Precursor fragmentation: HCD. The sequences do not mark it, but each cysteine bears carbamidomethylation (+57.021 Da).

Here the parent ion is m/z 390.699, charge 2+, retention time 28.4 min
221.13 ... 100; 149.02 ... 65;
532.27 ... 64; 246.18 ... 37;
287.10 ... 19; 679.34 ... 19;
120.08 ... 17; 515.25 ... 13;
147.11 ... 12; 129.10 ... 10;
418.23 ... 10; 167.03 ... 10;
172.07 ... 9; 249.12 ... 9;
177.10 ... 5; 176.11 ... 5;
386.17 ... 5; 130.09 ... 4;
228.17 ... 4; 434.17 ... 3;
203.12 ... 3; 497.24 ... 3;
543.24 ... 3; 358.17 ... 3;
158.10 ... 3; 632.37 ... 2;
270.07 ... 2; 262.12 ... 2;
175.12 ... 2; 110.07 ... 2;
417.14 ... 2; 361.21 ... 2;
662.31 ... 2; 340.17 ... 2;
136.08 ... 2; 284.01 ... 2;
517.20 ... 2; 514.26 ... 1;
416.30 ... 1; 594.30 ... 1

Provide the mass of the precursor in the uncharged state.
The value is 779.383 Da, the product of (m/z − 1.00728) and 2.

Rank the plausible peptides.
TFNGDVK (0.99)

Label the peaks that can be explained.
imm(F): 120.08
y1-H2O: 129.10
y1-NH3: 130.09
y1: 147.11
int. NG: 172.07
a2: 221.13
y2-H2O: 228.17
y2: 246.18
b2: 249.12
int. FN: 262.12
int. NGD: 287.10
y6^2: 340.17
y3: 361.21
int. NGDV: 386.17
y4: 418.23
int. FNGD: 434.17
y5-H2O: 514.26
y5-NH3: 515.25
b5-H2O: 517.20
y5: 532.27
y6-NH3: 662.31
y6: 679.34

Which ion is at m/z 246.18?
The annotation at m/z 246.18 is y2, which stands for the last 2 residues (VK), charge 1+.

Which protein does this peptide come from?
Chloride intracellular channel protein 5 (CLIC5, Q9NZA1), residues 235 to 241.

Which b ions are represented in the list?
b2.